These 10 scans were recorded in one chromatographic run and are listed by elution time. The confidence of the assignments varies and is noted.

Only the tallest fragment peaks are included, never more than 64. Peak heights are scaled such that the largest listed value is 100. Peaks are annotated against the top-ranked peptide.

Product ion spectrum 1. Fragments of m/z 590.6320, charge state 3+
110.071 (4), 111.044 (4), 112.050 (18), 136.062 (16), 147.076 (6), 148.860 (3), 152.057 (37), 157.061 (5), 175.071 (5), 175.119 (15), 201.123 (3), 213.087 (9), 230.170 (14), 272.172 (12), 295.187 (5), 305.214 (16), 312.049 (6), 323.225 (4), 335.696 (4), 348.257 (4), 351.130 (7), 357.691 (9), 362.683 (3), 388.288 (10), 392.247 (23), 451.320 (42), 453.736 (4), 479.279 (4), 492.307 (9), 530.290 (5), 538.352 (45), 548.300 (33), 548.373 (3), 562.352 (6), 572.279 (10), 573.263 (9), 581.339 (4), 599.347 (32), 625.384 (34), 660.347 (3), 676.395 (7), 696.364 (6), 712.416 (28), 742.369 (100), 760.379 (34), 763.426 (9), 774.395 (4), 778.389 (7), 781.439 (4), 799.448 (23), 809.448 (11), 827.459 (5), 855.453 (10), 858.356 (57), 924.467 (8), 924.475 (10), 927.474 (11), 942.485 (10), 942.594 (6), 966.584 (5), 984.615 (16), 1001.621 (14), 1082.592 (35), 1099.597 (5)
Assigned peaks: y1 451.320, y2 538.352, y3 625.384, y4 712.416, y5 799.448, b1 392.247, b2 479.279, b5 858.356, y5-H2O 781.439, b3-H3PO4 548.300, b5-H3PO4 760.379, whole tag 305.214
Possible peptides:
* (tmtpro)-SSS(ph)PDLSSSSK(tmtpro) (confidence 98%)
Modified residues: a TMTpro tag on the N-terminus, phosphorylation on S3 and a TMTpro tag on K11
Intensity explained: 38%
Protein match: Protein furry homolog (Fry, E9Q8I9)
Residues: 1938-1948

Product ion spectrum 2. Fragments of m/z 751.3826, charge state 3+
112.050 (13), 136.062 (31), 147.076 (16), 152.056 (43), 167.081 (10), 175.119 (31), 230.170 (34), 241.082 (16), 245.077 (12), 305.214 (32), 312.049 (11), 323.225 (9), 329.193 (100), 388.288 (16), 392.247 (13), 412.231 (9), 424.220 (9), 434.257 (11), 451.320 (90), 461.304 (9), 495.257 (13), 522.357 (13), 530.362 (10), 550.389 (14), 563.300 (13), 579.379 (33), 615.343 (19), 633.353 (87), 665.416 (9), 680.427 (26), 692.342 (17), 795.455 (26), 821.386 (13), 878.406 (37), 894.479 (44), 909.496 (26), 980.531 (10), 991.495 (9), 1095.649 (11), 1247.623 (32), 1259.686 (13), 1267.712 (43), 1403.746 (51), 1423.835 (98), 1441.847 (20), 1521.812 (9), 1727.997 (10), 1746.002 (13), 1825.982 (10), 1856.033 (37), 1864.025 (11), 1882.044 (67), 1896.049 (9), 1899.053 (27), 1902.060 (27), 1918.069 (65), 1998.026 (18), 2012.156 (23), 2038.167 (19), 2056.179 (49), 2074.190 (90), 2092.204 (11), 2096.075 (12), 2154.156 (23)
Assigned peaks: y1 175.119, y3 329.193, y11 1521.812, b1 392.247, y4-H3PO4 412.231, y9-H3PO4 894.479, y11-H3PO4 1423.835, b4-H3PO4 633.353, b12-H3PO4 1825.982, whole tag 305.214
Possible peptides:
* (tmtpro)-SGTT(ph)PK(tmtpro)PVTNAT(ph)PGR (confidence 65%)
* (tmtpro)-SGT(ph)TPK(tmtpro)PVTNAT(ph)PGR (confidence 15%)
* (tmtpro)-SGTT(ph)PK(tmtpro)PVT(ph)NATPGR (confidence 5%)
Localization is not certain.

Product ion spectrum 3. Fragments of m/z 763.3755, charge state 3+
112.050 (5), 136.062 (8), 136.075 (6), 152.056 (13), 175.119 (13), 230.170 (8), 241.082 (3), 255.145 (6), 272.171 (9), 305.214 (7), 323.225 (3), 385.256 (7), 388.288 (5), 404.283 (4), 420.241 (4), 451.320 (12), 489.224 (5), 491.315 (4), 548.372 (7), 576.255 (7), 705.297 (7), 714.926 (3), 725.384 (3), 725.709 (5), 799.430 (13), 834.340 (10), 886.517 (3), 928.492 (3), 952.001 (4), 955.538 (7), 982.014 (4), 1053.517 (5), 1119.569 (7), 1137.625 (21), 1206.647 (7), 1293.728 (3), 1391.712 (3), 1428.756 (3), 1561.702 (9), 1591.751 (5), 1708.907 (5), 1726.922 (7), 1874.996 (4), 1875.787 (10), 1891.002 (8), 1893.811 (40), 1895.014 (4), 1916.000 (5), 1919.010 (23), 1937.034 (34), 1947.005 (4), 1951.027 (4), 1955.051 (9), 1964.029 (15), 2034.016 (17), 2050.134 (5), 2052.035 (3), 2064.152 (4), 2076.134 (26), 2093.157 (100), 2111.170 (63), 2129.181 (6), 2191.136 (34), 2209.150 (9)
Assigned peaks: y1 175.119, y2 272.171, y3 385.256, y7 799.430, y10 1137.625, b6^2 576.255, y2-NH3 255.145, y11-H3PO4 1206.647, b5-H3PO4 886.517, b6-H3PO4 1053.517, b9-H3PO4 1391.712, whole tag 305.214
Possible peptides:
* (tmtpro)-AERS(ph)RS(ph)PLQPTSEIPR (confidence 90%)
Modified residues: a TMTpro tag on the N-terminus, phosphorylation on S4 and phosphorylation on S6
Intensity explained: 14%
Protein match: E3 ubiquitin-protein ligase RLIM (Rlim, Q9WTV7)
Residues: 224-239

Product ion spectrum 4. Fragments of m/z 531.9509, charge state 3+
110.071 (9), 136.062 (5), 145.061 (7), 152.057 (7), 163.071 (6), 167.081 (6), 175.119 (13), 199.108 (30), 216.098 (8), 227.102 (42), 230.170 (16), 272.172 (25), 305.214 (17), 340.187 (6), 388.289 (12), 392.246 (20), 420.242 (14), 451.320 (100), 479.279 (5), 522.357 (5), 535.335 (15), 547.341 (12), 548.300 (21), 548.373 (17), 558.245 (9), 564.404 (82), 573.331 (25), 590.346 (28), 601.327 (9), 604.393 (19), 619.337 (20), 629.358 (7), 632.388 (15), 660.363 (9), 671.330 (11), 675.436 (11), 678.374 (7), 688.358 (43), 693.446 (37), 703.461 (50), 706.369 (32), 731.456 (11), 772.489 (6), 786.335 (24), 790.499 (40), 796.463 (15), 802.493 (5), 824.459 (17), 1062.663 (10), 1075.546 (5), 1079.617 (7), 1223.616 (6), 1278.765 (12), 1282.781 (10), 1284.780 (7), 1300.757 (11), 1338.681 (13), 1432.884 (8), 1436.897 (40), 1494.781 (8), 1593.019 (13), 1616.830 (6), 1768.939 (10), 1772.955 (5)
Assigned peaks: y1 451.320, y2 564.404, y3 693.446, y4 790.499, b1 392.246, b2 479.279, y3-H2O 675.436, y4-H2O 772.489, b3-H3PO4 548.300, b4-H3PO4 619.337, b5-H3PO4 706.369, b5-H2O 786.335, int(PEL) 340.187, whole tag 305.214
Possible peptides:
* (tmtpro)-SSS(ph)ASPELK(tmtpro) (confidence 85%)
* (tmtpro)-SSSAS(ph)PELK(tmtpro) (confidence 10%)
Localization is not certain.
Modified residues: a TMTpro tag on the N-terminus, phosphorylation on S3 and a TMTpro tag on K9
Intensity explained: 38%
Protein match: Serine/arginine repetitive matrix protein 2 (Srrm2, Q8BTI8)
Residues: 1376-1384

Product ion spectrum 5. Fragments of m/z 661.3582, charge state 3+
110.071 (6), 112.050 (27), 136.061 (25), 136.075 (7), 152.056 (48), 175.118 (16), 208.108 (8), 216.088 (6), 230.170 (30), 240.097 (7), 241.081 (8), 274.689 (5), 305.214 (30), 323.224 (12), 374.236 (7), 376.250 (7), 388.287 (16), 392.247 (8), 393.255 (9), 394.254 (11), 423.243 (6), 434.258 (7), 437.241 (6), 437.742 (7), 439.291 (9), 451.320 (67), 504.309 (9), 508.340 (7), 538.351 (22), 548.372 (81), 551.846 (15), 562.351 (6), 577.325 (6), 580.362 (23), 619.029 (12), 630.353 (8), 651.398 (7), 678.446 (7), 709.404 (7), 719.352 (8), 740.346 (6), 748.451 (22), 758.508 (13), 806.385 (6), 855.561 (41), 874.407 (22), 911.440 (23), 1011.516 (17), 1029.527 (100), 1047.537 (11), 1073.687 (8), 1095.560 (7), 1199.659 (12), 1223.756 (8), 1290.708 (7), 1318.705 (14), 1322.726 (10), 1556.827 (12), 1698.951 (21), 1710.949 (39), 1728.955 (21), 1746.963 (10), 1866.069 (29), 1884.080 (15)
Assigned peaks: y1 451.320, y2 548.372, y2^2 274.689, y4 758.508, y5 855.561, b5^2 437.241, b3-NH3 630.353, b7-H3PO4 1029.527, whole tag 305.214, b5^2 iso1 437.742
Possible peptides:
* (tmtpro)-GREPESS(ph)PPLPK(tmtpro) (confidence 70%)
* (tmtpro)-GREPES(ph)SPPLPK(tmtpro) (confidence 20%)
Localization is not certain.
Protein match: PH domain leucine-rich repeat-containing protein phosphatase 2 (Phlpp2, Q8BXA7)
Residues: 1173-1184

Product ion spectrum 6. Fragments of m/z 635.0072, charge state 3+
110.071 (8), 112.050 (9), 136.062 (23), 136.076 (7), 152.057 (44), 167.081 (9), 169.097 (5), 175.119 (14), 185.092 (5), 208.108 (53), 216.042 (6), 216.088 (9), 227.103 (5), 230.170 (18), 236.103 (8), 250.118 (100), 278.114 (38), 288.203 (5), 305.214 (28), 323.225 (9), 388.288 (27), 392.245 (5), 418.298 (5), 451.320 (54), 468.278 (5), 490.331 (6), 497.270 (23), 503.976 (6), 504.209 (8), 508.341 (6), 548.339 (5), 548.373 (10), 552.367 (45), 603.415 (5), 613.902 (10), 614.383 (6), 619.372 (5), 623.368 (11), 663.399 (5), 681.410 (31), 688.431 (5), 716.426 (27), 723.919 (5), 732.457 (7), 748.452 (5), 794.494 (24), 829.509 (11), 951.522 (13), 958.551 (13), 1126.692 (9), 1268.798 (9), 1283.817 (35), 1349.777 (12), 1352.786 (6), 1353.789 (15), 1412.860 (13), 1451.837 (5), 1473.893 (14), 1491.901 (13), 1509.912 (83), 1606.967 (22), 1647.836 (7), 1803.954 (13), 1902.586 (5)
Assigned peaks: y1 451.320, y2 552.367, y3 681.410, y4 794.494, y5^2 613.902, y6 1283.817, y7 1412.860, y8 1509.912, y8^3 503.976, y9 1606.967, y3-H2O 663.399, y8-H2O 1491.901, int(GK(tmtpro)L) 603.415, int(EGK(tmtpro)) 619.372, int(PEGK(tmtpro)) 716.426, int(EGK(tmtpro)L) 732.457, int(PEGK(tmtpro)L) 829.509, int(PEGK(tmtpro)LE) 958.551, whole tag 305.214
Possible peptides:
* (ac)-SS(ph)PPEGK(tmtpro)LETK(tmtpro) (confidence 90%)
* (ac)-S(ph)SPPEGK(tmtpro)LETK(tmtpro) (confidence 5%)
Localization is not certain.
Modified residues: acetylation on the N-terminus, phosphorylation on S2, a TMTpro tag on K7 and a TMTpro tag on K11
Intensity explained: 42%
Protein match: Death-associated protein 1 (Dap, Q91XC8)
Residues: 2-12

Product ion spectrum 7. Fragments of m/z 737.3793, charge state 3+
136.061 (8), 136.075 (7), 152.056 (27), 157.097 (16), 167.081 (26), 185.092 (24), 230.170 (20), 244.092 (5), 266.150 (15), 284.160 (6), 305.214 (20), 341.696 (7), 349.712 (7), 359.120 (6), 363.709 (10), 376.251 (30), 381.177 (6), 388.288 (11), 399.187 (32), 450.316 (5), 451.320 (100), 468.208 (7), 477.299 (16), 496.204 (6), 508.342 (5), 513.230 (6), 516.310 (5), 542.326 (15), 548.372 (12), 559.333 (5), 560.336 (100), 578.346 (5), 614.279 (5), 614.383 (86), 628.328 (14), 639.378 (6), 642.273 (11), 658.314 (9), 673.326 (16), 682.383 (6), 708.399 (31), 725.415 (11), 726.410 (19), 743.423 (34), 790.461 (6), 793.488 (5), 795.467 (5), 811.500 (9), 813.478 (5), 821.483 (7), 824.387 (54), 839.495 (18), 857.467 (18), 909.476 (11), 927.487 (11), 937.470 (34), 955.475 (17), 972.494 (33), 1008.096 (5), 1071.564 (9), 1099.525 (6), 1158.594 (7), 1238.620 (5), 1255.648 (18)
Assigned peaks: y1 451.320, y2 614.383, y3 743.423, y4 857.467, y5 972.494, y6 1071.564, y7 1158.594, y8 1255.648, y8^2 628.328, b1 376.251, b2 477.299, b3 658.314, b6 955.475, y3-H2O 725.415, b3-H3PO4 560.336, b5-H2O 824.387, b6-H2O 937.470, a6 927.487, int(PS-CO) 157.097, int(PS-H2O) 167.081, int(PS) 185.092, int(NE) 244.092, int(PSV-H2O) 266.150, int(PSV) 284.160, int(DNE) 359.120, int(PSVD) 399.187, int(PSVDN) 513.230, int(PSVDNE) 642.273, immonium Y 136.075, whole tag 305.214
Possible peptides:
* (tmtpro)-ATT(ph)PSLPSVDNEYK(tmtpro) (confidence 98%)
Modified residues: a TMTpro tag on the N-terminus, phosphorylation on T3 and a TMTpro tag on K14
Intensity explained: 70%
Protein match: Nhs protein (Nhs, B7ZWM3)
Residues: 992-1005

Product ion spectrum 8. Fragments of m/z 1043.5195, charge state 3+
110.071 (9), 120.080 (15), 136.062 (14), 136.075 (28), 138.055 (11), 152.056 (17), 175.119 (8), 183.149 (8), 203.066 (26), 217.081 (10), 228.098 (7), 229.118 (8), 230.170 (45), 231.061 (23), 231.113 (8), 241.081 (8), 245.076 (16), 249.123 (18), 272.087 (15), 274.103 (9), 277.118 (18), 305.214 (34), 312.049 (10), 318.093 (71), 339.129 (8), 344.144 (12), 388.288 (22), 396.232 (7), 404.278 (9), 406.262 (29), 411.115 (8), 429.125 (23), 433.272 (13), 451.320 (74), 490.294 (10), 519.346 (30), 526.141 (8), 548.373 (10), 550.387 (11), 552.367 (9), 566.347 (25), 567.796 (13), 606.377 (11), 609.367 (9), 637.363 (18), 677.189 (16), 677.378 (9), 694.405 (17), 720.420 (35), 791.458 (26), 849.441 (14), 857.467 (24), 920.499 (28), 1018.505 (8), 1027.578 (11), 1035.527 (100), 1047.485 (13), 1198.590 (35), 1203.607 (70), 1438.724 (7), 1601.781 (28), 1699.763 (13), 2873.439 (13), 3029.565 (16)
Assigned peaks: y1 451.320, y2 566.347, y3 694.405, y4 857.467, y6 1027.578, b1 433.272, b2 490.294, b3 637.363, b5 849.441, b7^2 567.796, b12 1699.763, y3-NH3 677.378, b8-H3PO4 1203.607, b12-H3PO4 1601.781, a3 609.367, immonium F 120.080, immonium Y 136.075, whole tag 305.214
Possible peptides:
* (tmtpro)-QGFPDRES(ph)PVSDLTSTGLYQDK(tmtpro) (confidence 95%)
Modified residues: a TMTpro tag on the N-terminus, phosphorylation on S8 and a TMTpro tag on K22
Intensity explained: 33%
Protein match: Microtubule-associated protein 1B (Map1b, P14873)
Residues: 1431-1452

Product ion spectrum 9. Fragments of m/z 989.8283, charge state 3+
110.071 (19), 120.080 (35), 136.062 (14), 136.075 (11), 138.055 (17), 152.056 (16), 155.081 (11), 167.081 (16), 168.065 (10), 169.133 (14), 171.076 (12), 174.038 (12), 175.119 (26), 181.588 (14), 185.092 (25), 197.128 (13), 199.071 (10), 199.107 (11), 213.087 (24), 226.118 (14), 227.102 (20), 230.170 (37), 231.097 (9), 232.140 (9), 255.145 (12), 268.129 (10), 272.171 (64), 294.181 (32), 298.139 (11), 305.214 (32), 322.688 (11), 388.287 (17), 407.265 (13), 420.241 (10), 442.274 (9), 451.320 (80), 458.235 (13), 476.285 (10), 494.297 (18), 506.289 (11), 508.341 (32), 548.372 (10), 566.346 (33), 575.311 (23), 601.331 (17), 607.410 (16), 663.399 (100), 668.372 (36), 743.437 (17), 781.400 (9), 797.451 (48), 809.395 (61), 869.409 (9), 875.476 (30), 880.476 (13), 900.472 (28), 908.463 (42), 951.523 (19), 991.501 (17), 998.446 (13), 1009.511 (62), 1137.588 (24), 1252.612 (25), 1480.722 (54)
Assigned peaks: y1 175.119, y2 272.171, y5 601.331, y7 797.451, b2 506.289, b5 809.395, b6 908.463, b7 1009.511, y2-NH3 255.145, y9-H3PO4 951.523, y11-H3PO4 1137.588, b3-H2O 575.311, b7-H2O 991.501, a5 781.400, int(PPV) 294.181, int(PPVL) 407.265, int(PPVLS) 494.297, whole tag 305.214
Possible peptides:
* (tmtpro)-SNSSEVTPPVLSVMGEAT(ph)PVSIEPR (confidence 90%)
Modified residues: a TMTpro tag on the N-terminus and phosphorylation on T18
Intensity explained: 36%
Protein match: Mitotic deacetylase associated SANT domain protein (Mideas, E9Q2I4)
Residues: 690-714

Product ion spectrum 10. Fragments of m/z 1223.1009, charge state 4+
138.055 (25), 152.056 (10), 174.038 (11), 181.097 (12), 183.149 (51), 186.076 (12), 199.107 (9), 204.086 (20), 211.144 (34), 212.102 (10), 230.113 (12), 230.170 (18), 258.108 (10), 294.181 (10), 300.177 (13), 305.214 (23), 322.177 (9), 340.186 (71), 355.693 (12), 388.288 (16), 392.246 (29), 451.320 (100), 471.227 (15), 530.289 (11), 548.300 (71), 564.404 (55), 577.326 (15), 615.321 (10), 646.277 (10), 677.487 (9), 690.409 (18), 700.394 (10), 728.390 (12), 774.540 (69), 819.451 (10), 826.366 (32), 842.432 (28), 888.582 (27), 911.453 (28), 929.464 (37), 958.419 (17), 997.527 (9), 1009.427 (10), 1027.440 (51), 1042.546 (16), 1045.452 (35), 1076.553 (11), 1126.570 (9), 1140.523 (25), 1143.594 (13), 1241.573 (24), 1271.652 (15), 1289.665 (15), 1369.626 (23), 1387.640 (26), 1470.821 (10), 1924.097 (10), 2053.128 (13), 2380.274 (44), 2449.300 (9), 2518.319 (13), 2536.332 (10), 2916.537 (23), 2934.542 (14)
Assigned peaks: y1 451.320, y2 564.404, y3 677.487, y4 774.540, y5 888.582, y11 1470.821, y15 1924.097, y16 2053.128, y19 2380.274, b1 392.246, b3 646.277, b6 958.419, b7 1045.452, b10 1387.640, y20-H3PO4 2449.300, y21-H3PO4 2536.332, y25-H3PO4 2934.542, b3-H3PO4 548.300, b5-H2O 826.366, b7-H2O 1027.440, b8-H2O 1140.523, b9-H2O 1241.573, b10-H3PO4 1289.665, b10-H2O 1369.626, int(PT-H2O) 181.097, int(PI-CO) 183.149, int(PT) 199.107, int(PI) 211.144, int(NP) 212.102, int(TQ) 230.113, int(PIE-H2O) 322.177, int(PIE) 340.186, int(PIEM) 471.227, whole tag 305.214
Possible peptides:
* (tmtpro)-SSS(ph)PTNSLTQPIEMPTLSSS(ph)PTEERPTVGPGQQDNPLLK(tmtpro) (confidence 55%)
* (tmtpro)-SS(ph)SPTNSLTQPIEMPTLSSS(ph)PTEERPTVGPGQQDNPLLK(tmtpro) (confidence 15%)
* (tmtpro)-SSS(ph)PTNSLTQPIEMPTLSS(ph)SPTEERPTVGPGQQDNPLLK(tmtpro) (confidence 5%)
Localization is not certain.

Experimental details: Material from Mus musculus was analysed. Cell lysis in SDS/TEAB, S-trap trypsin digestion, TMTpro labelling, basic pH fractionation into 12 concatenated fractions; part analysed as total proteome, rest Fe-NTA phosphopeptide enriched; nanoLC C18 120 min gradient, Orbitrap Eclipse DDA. The sample: material: chondrocytes; extract: phosphopeptide enriched (Fe-NTA); fraction: 06. Enzyme: trypsin.